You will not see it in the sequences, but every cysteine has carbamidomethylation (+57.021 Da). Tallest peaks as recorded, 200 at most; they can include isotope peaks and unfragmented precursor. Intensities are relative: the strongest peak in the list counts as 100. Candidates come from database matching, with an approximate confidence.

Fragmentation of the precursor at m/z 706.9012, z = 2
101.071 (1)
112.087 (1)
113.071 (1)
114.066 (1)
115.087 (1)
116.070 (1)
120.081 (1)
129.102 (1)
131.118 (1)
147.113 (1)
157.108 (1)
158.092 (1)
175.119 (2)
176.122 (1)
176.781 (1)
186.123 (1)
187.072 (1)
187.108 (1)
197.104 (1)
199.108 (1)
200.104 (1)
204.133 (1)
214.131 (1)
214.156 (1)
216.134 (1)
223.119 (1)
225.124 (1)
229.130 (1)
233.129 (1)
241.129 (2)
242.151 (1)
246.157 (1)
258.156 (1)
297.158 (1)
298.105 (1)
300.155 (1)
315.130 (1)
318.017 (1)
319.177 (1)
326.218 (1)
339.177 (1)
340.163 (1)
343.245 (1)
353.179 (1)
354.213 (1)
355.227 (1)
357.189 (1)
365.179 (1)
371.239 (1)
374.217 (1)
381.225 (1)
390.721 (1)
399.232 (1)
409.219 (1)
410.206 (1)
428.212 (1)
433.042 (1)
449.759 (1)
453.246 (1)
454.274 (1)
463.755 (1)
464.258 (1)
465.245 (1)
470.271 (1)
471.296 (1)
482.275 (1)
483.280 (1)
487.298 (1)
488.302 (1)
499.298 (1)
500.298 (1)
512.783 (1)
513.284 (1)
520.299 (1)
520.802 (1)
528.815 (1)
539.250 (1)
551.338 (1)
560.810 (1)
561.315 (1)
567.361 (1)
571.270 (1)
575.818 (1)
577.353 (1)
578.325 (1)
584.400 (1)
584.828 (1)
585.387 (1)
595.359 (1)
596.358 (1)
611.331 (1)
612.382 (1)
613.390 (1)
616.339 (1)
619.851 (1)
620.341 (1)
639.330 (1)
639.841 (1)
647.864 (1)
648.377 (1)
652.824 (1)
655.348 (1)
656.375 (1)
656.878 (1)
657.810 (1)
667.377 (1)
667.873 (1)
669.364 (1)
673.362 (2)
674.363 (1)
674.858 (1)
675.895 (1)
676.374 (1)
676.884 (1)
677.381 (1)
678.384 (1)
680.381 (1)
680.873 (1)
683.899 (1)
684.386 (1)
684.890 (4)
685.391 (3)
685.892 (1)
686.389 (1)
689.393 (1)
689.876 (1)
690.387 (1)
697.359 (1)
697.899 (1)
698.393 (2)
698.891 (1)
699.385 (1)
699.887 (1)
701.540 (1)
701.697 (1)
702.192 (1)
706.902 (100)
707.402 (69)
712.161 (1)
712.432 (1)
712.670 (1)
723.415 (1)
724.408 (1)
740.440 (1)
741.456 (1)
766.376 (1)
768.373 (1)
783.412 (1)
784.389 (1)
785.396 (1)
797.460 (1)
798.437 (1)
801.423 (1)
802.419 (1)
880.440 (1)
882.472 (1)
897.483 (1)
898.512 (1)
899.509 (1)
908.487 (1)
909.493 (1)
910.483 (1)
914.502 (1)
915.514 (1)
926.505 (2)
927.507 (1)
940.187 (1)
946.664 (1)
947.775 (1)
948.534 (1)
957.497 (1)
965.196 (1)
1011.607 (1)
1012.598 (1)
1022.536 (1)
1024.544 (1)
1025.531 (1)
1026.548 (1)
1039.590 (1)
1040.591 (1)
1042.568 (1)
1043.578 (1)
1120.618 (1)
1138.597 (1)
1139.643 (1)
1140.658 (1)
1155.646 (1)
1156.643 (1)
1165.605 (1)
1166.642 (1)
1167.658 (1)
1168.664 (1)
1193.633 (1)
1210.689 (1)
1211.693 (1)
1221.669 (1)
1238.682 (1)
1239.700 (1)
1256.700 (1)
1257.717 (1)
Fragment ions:
* 175.119 = y1 +R
* 246.157 = y2 +A
* 374.217 = y3 +Q
* 487.298 = y4 +L
* 616.339 = y5 +E
* 673.362 = y6 +G
* 801.423 = y7 +Q
* 914.502 = y8 +L
* 1042.568 = y9 +Q
* 1155.646 = y10 +L
* 578.325 = y10^2
* 656.375 = y11^2 +R
* 258.156 = b2 +TR
* 371.239 = b3 +L
* 499.298 = b4 +Q
* 612.382 = b5 +L
* 740.440 = b6 +Q
* 797.460 = b7 +G
* 399.232 = b7^2
* 926.505 = b8 +E
* 463.755 = b8^2
* 1039.590 = b9 +L
* 520.299 = b9^2
* 1167.658 = b10 +Q
* 1238.682 = b11 +A
* 619.851 = b11^2
* 157.108 = y1-H2O
* 158.092 = y1-NH3
* 229.130 = y2-NH3
* 357.189 = y3-NH3
* 470.271 = y4-NH3
* 655.348 = y6-H2O
* 783.412 = y7-H2O
* 784.389 = y7-NH3
* 897.483 = y8-NH3
* 1024.544 = y9-H2O
* 1025.531 = y9-NH3
* 512.783 = y9-H2O^2
* 647.864 = y11-NH3^2
* 241.129 = b2-NH3
* 354.213 = b3-NH3
* 482.275 = b4-NH3
* 595.359 = b5-NH3
* 723.415 = b6-NH3
* 390.721 = b7-NH3^2
* 908.487 = b8-H2O
* 575.818 = b10-NH3^2
* 1221.669 = b11-NH3
* 611.331 = b11-NH3^2
* 343.245 = a3
* 898.512 = a8
* 1210.689 = a11
* 697.899 = p-H2O^2
* 698.393 = p-NH3^2
* 706.902 = p^2
* 187.072 = int GE
* 200.104 = int QA
* 214.156 = int LQ-CO
* 242.151 = int LQ
* 300.155 = int GEL
* 315.130 = int QGE
* 428.212 = int LQGE
* 101.071 = imm Q
* 112.087 = imm R-NH3
* 176.122 = y1 isotope
* 464.258 = b8^2 isotope
* 483.280 = b4-NH3 isotope
* 488.302 = y4 isotope
* 500.298 = b4 isotope
* 513.284 = y9-H2O^2 isotope
* 520.802 = b9^2 isotope
* 596.358 = b5-NH3 isotope
* 613.390 = b5 isotope
* 656.878 = y11^2 isotope
* 674.363 = y6 isotope
* 698.891 = p-NH3^2 isotope
* 707.402 = p^2 isotope
* 785.396 = y7-NH3 isotope
* 802.419 = y7 isotope
* 899.509 = a8 isotope
* 915.514 = y8 isotope
* 927.507 = b8 isotope
* 1040.591 = b9 isotope
* 1043.578 = y9 isotope
* 1156.643 = y10 isotope
* 1168.664 = b10 isotope
* 1211.693 = a11 isotope
Peptide candidates:
1) TRLQLQGELQAR [0.99]
Modifications: none; Molecular formula: C59H105N21O19; Precursor mass error: -1.2 ppm; Bonds covered: 11 of 11; Measured neutral mass: 1411.788 Da; Stretches of unproven order: none

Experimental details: Experimental condition: run type: standard. Note that fragmentation was by HCD. The sample consists of synthetic peptides.